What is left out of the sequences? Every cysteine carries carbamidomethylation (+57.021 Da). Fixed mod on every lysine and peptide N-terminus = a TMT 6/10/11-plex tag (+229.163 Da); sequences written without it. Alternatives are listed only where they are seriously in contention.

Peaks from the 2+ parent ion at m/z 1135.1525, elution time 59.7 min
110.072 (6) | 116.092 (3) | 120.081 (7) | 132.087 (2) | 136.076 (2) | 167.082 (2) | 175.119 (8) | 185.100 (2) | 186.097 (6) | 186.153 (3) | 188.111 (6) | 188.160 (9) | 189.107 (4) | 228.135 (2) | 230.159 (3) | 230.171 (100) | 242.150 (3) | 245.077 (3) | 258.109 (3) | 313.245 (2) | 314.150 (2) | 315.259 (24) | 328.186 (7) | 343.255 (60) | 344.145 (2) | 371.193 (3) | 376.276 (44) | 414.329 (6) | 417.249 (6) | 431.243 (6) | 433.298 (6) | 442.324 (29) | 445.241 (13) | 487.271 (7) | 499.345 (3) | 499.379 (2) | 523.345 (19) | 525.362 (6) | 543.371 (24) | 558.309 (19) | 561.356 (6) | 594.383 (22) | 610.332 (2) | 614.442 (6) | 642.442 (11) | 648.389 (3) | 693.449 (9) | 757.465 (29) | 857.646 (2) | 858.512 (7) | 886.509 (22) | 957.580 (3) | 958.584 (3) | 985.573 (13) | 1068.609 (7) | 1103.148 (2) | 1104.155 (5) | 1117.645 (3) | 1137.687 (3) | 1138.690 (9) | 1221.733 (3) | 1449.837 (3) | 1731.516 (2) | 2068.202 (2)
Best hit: LVTVDEVM[Oxidation]PSFLVAFK
Match confidence: 0.99
Alternatives: n/a
Modified residues: oxidation on M8
Molecular formula: C101[13C]8H175N19[15N]2O28S
Precursor mass error: +2.6 ppm
Matched intensity: 72%
Cleavages seen: 12 of 15
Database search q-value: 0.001
Protein: Octanoyl-[acyl-carrier-protein]:protein N-octanoyltransferase LIPT2, mitochondrial (Lipt2, Q9D009)
Protein positions: 202-217
Measured neutral mass: 2268.290 Da
Peak identities: [(376.276, "y1"), (523.345, "y2"), (594.383, "y3"), (693.449, "y4"), (1137.687, "y8"), (343.255, "b1"), (442.324, "b2"), (543.371, "b3"), (642.442, "b4"), (757.465, "b5"), (886.509, "b6"), (985.573, "b7"), (525.362, "b3-18"), (1068.609, "b8-64"), (315.259, "a1"), (414.329, "a2"), (614.442, "a4"), (858.512, "a6"), (957.580, "a7"), (1103.148, "prec-64^2"), (245.077, "internal-DE"), (344.145, "internal-VDE"), (120.081, "imm F"), (230.171, "cleaved tag"), (958.584, "a7 isotope")]

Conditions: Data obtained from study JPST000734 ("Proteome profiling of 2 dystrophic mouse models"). Source species: Mus musculus. Sample conditions: strain: C57BL/6 background; material: tibialis anterior muscle; health: mixed: healthy and Duchenne muscular dystrophy models; time: 80 weeks of age; multiplexed genotypes: wild type, mdx, mdx52 (3 mice each); fraction: IEF fraction 43. Enzyme: trypsin. Run on Q Exactive, fragmented with HCD.